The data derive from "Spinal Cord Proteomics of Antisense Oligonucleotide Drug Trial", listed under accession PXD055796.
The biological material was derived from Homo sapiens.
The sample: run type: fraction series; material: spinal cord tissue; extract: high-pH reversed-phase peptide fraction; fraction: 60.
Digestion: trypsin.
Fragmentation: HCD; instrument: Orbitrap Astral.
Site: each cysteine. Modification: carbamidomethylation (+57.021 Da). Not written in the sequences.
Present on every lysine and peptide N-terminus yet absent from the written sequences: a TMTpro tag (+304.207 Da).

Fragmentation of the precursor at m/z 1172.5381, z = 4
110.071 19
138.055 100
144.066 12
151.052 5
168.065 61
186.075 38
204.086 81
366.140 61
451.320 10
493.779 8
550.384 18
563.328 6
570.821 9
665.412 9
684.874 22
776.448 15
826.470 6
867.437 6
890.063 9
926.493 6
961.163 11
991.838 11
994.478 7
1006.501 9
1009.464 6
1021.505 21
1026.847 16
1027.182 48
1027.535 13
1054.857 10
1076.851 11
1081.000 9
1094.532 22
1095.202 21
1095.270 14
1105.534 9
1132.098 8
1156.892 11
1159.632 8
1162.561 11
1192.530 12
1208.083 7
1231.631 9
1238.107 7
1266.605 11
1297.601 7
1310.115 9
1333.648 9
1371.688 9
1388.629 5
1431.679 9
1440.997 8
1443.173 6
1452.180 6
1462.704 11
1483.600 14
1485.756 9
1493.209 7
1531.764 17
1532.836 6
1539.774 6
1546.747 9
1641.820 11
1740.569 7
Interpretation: unidentified